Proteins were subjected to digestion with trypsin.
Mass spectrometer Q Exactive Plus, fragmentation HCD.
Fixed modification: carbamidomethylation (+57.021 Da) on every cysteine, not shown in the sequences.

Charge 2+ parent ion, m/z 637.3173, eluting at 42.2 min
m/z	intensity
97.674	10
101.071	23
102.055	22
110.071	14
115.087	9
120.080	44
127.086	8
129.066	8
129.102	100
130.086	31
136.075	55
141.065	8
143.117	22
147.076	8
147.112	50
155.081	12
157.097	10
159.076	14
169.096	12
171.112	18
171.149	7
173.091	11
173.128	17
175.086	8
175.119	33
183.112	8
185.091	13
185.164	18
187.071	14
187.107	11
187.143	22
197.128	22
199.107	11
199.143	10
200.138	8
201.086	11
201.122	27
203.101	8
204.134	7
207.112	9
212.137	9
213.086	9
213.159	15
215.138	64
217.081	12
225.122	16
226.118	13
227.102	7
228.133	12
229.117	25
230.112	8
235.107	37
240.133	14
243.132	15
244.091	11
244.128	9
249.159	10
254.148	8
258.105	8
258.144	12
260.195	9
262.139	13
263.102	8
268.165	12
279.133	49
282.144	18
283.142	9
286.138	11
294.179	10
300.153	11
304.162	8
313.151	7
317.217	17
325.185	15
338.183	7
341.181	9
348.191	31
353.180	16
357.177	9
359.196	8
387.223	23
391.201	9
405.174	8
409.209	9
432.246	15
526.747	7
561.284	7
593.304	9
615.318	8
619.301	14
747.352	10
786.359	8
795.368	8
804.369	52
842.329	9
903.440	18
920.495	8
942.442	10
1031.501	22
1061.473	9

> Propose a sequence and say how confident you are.
EIGAVGGEEDGIK, very strong, 99%

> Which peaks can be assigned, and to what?
147.112 = y1, 260.195 = y2, 317.217 = y3, 432.246 = y4, 561.284 = y5, 747.352 = y7, 804.369 = y8, 903.440 = y9, 1031.501 = y11, 243.132 = b2, 300.153 = b3, 129.102 = y1-H2O, 130.086 = y1-NH3, 786.359 = y8-H2O, 225.122 = b2-H2O, 282.144 = b3-H2O, 353.180 = b4-H2O, 102.055 = a1, 215.138 = a2, 228.133 = int(GAV), 244.091 = int(GGE), 286.138 = int(DGI)

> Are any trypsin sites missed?
No site was missed.

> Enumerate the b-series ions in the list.
b2 and b3.

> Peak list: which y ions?
y1, y2, y3, y4, y5, y7, y8, y9 and y11.